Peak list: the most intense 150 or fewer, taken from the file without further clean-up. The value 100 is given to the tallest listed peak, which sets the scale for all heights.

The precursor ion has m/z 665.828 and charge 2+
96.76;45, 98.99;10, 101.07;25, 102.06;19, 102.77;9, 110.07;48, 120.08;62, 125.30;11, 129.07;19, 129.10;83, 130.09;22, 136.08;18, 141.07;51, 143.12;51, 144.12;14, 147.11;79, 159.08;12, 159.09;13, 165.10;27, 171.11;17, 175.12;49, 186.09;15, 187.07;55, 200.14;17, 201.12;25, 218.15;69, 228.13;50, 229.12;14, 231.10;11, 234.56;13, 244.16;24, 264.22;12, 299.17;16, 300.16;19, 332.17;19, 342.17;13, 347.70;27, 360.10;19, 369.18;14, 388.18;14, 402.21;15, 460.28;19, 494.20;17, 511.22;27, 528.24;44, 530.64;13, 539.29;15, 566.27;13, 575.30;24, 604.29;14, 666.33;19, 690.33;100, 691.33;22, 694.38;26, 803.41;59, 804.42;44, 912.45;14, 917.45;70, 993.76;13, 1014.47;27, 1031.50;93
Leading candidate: ADINNIDDEIAK
Conf.: 99%
Calculated monoisotopic mass: 1329.6412 Da | Share of listed intensity explained: 57% | Source protein: Thioredoxin domain-containing protein (TRIADDRAFT_60230, B3S7N1) | Protein positions: 430-441 | Neutral mass: 1329.641 Da
Fragment assignments: y(1) 147.11; y(2) 218.15; y(4) 460.28; y(5) 575.30; y(6) 690.33; y(7) 803.41; y(7)(2+) 402.21; y(8) 917.45; y(9) 1031.50; b(2) 187.07; b(3) 300.16; b(5) 528.24; y(1)-H2O 129.10; y(1)-NH3 130.09; y(2)-H2O 200.14; y(2)-NH3 201.12; y(9)-NH3 1014.47; b(5)-NH3 511.22; a(2) 159.08; int(IN) 228.13; int(DI) 229.12; int(INN) 342.17; int(DDE) 360.10; immonium E 102.06; y(6) isotope 691.33; y(7) isotope 804.42

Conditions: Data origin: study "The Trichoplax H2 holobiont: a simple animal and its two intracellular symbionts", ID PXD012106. Source organism: Trichoplax sp. H2. Recorded for this sample: material: whole animals. Digestion of the proteins employed trypsin. MS instrument: Q Exactive | fragmentation: HCD.